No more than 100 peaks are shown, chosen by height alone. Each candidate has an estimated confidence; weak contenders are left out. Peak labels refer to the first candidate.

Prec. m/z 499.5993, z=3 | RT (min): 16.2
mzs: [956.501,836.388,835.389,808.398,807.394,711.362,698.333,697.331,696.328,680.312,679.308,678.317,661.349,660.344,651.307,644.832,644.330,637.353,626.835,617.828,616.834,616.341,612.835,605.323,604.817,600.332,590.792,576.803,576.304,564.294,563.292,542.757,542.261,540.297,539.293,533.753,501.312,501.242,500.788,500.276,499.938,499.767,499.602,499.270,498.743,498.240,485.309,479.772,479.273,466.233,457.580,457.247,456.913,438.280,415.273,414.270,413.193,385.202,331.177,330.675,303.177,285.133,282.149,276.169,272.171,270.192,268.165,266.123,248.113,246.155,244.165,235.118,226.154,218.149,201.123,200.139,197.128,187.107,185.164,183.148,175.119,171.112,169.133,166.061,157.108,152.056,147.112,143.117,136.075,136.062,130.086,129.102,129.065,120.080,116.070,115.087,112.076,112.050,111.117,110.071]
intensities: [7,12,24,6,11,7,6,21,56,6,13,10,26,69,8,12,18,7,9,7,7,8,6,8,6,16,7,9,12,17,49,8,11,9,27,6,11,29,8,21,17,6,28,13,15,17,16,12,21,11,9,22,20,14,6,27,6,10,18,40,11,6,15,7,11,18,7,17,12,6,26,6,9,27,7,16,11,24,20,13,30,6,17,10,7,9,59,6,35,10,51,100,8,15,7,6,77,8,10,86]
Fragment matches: y1 +K 147.11, y2 +A 218.15, y4 +PV 414.27, y5 +A 485.31, y6 +D 600.33, y9 +LDQ 956.50, y11++ +FK 616.34, y12+++ +H 456.91, b2 +GA 129.07, b3 +H 266.12, b4 +F 413.19, b7++ +KLD 385.20, b10++ +QDA 542.26, b11++ +P 590.79, y1-H2O 129.10, y1-NH3 130.09, y2-H2O 200.14, y2-NH3 201.12, y7-NH3 711.36, b3-H2O 248.11, b10-NH3++ 533.75, prec+++ 499.60, int APV 268.17, H immonium 110.07, F immonium 120.08, y4 M+1 415.27, y12+++ M+1 457.25, y12+++ M+2 457.58, prec+++ M+1 499.94, prec+++ M+2 500.28
Ranking:
1. GAHFKLDQDAPVAK - high, 99%
Modifications: none
Chemical formula: C67H105N19O20
Monoisotopic mass: 1495.7783 Da
Intensity explained: 37%
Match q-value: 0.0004
Protein: NAD(P)H dehydrogenase (quinone) (CCNA_00833, B8H1H5)
Position in protein: 49-62
Species: Caulobacter vibrioides
Precursor neutral mass: 1495.776 Da

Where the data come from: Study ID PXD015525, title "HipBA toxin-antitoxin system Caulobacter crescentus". The sample was obtained from Caulobacter vibrioides NA1000. Cells lysed by pressure disruption, TCA/acetone protein precipitation, Lys-C/trypsin digestion, SCX fractionation, Fe-IMAC phosphopeptide enrichment; nano-LC C18 reversed phase, Q Exactive data-dependent MS/MS, positive mode. The digestion used trypsin. Fragmentation by HCD; spectra measured on Q Exactive.